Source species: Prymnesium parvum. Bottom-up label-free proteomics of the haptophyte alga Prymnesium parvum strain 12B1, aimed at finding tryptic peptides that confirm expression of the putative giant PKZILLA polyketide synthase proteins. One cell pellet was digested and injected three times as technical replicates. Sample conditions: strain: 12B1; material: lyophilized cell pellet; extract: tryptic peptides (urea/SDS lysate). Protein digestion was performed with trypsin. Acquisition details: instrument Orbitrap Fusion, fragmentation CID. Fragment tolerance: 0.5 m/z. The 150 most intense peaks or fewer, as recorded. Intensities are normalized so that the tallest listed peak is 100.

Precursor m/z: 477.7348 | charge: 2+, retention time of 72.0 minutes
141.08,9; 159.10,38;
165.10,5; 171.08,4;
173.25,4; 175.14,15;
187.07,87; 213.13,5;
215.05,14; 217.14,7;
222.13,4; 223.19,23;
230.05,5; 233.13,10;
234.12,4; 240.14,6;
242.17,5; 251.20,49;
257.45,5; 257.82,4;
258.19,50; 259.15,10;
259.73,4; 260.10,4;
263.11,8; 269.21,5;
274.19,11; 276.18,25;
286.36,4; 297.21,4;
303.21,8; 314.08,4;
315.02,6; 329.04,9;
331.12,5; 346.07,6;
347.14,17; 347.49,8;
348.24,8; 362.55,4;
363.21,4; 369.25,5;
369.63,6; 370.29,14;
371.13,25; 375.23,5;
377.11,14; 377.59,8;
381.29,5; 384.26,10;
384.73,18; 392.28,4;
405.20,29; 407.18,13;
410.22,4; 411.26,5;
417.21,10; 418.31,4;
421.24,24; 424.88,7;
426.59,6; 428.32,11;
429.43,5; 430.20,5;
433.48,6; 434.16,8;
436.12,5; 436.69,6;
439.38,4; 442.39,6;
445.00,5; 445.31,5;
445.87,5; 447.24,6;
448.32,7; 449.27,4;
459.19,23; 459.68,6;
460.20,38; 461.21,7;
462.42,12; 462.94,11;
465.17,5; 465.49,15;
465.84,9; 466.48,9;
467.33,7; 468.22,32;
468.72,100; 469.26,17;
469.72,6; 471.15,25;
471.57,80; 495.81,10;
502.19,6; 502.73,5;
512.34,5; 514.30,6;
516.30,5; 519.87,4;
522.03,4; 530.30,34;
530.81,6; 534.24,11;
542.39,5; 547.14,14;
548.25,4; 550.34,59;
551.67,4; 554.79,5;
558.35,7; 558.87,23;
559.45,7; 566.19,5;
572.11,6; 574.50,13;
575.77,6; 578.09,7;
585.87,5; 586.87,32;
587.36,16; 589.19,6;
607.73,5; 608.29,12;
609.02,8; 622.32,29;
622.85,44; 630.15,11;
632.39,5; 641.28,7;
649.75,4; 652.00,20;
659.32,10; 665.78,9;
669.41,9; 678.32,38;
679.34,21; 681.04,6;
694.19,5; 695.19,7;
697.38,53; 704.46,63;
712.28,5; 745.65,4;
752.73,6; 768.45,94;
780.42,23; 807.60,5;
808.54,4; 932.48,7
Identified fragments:
175.14  y1
274.19  y2
421.24  y3
550.34  y4
697.38  y5
768.45  y6
384.73  y6++
187.07  b2
258.19  b3
405.20  b4
534.24  b5
780.42  b7
240.14  b3-H2O
516.30  b5-H2O
159.10  a2
468.72  precursor-H2O++
Call: GEAFEFVR, confident
Modified residues: none
Precursor mass error: -5.9 ppm
Cleavages seen: 6 of 7
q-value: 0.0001
Protein: Mitochondrial inner membrane protease subunit (AB1Y20_011696, A0AB34II63)
Precursor neutral mass: 953.455 Da